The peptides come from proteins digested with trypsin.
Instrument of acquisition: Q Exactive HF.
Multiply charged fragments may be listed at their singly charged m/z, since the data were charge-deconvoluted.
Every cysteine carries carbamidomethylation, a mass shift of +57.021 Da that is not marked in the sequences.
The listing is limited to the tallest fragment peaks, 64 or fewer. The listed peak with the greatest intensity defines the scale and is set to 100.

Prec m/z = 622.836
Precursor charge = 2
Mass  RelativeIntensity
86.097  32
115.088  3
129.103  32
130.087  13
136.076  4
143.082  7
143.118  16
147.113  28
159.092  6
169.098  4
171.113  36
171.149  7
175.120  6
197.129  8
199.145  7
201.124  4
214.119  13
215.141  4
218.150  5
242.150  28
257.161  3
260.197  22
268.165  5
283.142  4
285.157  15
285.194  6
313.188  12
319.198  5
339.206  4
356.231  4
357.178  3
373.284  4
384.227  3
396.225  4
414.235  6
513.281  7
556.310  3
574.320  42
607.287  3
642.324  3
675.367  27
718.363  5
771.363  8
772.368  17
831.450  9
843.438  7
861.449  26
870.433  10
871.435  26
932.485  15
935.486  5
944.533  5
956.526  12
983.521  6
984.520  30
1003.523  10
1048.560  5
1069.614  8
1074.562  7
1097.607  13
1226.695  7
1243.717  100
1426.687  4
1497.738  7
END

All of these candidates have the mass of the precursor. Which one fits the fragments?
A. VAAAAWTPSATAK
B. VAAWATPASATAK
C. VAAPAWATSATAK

Answer A: VAAAAWTPSATAK. The b and y ions that match come to 13 for A, 7 for B and 8 for C.

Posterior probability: 0.99
Assigned peaks:
574.320  y6
171.113  b2
129.103  y1-H2O
242.150  b3
147.113  y1
675.367  y7
861.449  y8
143.118  a2
932.485  y9
285.157  AAAA internal
130.087  y1-NH3
214.119  AAA internal
313.188  b4
1003.523  y10
1074.562  y11
843.438  y8-H2O
159.092  W immonium
285.194  a4
319.198  y3
218.150  y2
201.124  y2-NH3
356.231  a5
556.310  y6-H2O
357.178  TPSA internal
384.227  b5